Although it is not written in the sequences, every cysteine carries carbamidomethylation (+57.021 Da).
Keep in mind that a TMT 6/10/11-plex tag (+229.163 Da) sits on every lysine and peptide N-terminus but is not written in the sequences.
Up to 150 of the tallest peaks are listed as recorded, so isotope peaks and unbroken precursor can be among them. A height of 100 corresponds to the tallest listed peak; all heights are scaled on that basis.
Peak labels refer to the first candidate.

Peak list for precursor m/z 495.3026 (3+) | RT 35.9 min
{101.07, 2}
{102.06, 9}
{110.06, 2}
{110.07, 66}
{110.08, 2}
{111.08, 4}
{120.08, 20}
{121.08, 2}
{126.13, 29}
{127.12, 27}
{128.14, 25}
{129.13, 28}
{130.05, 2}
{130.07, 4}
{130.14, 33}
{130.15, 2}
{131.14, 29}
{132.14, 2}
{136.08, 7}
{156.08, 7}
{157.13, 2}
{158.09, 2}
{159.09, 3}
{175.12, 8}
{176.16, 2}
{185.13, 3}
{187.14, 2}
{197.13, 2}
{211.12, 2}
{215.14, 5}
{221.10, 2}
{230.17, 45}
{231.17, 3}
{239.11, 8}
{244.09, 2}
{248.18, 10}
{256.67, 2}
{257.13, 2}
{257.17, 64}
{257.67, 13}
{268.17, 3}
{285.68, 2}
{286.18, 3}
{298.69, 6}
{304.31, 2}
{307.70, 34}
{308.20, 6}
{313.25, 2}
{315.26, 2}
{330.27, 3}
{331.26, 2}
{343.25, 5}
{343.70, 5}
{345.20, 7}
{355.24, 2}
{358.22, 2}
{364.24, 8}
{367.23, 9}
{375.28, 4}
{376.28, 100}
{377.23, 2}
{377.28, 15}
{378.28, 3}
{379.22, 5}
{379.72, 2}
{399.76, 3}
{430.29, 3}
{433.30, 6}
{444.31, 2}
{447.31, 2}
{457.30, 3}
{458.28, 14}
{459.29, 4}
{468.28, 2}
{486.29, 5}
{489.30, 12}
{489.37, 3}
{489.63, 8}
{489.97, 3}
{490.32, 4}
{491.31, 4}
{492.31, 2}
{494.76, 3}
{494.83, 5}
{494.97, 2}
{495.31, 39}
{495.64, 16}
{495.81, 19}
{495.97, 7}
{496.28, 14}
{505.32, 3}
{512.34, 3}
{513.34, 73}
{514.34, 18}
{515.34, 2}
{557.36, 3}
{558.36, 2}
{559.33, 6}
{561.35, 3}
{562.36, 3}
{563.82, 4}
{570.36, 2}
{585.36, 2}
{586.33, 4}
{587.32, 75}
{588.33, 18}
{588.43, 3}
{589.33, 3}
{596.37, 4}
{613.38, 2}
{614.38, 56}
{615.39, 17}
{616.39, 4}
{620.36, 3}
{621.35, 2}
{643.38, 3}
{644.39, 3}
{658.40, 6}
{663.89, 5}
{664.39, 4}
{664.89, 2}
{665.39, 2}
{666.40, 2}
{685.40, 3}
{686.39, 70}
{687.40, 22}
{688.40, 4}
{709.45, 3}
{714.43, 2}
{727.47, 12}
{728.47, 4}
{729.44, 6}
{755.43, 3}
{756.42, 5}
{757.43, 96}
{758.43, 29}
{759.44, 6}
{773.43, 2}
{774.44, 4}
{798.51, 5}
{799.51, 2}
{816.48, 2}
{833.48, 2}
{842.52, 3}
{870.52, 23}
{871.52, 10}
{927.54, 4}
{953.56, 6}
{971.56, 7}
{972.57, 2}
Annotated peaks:
- 376.28: y1
- 757.43: b5
- 587.32: b3
- 513.34: y2
- 686.39: b4
- 110.07: Imm-H
- 257.17: y2++
- 614.38: y3
- 230.17: cleaved tag
- 495.31: parent+++
- 307.70: y3++
- 130.14: reporter ion
- 126.13: reporter ion
- 131.14: reporter ion
- 758.43: b5 M+1
- 129.13: reporter ion
- 127.12: reporter ion
- 128.14: reporter ion
- 870.52: b6
- 687.40: b4 M+1
- 514.34: y2 M+1
- 588.33: b3 M+1
- 615.39: y3 M+1
- 495.64: parent+++ M+1
- 377.28: y1 M+1
- 458.28: b2
- 257.67: y2++ M+1
- 727.47: y4
- 489.30: parent-H2O+++
- 871.52: b6 M+1
- 102.06: Imm-E
- 489.63: parent-H2O+++ M+1
- 364.24: y4++
- 239.11: int(TH)
- 495.97: parent+++ M+2
- 971.56: b7
- 345.20: b1
- 729.44: a5
- 308.20: y3++ M+1
- 953.56: b7-H2O
- 559.33: a3
- 658.40: a4
- 298.69: y3-H2O++
- 759.44: b5 M+2
- 215.14: int(LT)
- 798.51: y5
- 616.39: y3 M+2
- 688.40: b4 M+2
- 596.37: y3-H2O
- 728.47: y4 M+1
- 111.08: Imm-H M+1
- 459.29: b2 M+1
- 231.17: cleaved tag M+1
- 399.76: y5++
- 489.97: parent-H2O+++ M+2
- 561.35: y8-H2O++
- 185.13: int(AL)
- 842.52: a6
- 589.33: b3 M+2
- 430.29: a2
- 709.45: y4-H2O
- 378.28: y1 M+2
- 187.14: int(LT-CO)
- 157.13: int(AL-CO)
- 972.57: b7 M+1
- 515.34: y2 M+2
- 570.36: y8++
- 197.13: int(LT-H2O)
- 132.14: reporter ion M+1
- 355.24: y4-H2O++
- 221.10: int(TH-H2O)
- 799.51: y5 M+1
- 211.12: int(TH-CO)
Candidate peptides:
  DLEVALTHK 0.99
Modified residues: only the fixed ones | Elemental formula: C61[13C]8H116N14[15N]2O19 | Precursor error: +3.2 ppm | Share of listed intensity explained: 82% | Bond coverage: 8 of 8 | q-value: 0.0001 | From protein: MIA SH3 domain ER export factor 3 (Mia3, A0ABK0LMS4) | Organism: Rattus norvegicus | Measured neutral mass: 1482.886 Da

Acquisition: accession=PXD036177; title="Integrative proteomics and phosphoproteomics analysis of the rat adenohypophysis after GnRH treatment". Sample organism: Rattus norvegicus. The sample: material: adenohypophysis; multiplexed conditions: negative control and GnRH (gonadorelin) treated. The sample was digested using trypsin. Instrument: Q Exactive HF; fragmentation: HCD.